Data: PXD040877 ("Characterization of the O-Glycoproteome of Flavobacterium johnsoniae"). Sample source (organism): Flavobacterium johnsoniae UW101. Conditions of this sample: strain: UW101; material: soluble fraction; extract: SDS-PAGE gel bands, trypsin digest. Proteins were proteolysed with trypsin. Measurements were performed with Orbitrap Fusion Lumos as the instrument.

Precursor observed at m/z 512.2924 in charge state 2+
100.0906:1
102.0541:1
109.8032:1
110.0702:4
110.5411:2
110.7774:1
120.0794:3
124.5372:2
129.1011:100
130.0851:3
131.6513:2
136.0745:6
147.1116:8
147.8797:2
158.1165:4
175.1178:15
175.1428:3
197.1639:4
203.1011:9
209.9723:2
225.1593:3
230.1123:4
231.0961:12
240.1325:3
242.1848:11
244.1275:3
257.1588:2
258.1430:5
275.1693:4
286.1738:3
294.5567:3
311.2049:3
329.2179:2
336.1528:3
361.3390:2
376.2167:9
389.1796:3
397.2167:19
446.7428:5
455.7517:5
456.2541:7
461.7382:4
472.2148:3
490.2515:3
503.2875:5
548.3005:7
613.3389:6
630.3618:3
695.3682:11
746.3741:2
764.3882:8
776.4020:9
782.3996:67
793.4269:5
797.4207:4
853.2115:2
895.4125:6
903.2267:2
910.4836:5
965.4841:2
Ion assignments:
  147.11 y1
  275.17 y2
  376.22 y3
  548.30 y5
  695.37 y6
  782.40 y7
  455.75 y8++
  242.18 b2
  329.22 b3
  129.10 y1-H2O
  130.09 y1-NH3
  257.16 y2-H2O
  258.14 y2-NH3
  764.39 y7-H2O
  446.74 y8-H2O++
  225.16 b2-NH3
  311.20 b3-H2O
  630.36 b6-H2O
  503.29 prec-H2O++
  336.15 internal-SFT
  120.08 immonium F
Proposed peptide: LKSFTATQK
ID confidence: almost certain
Modifications: none | Calculated monoisotopic mass: 1022.5760 Da | Precursor error: -5.7 ppm | Bonds covered: 7 of 8 | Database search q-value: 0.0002 | Species: Flavobacterium johnsoniae | Observed mass: 1022.570 Da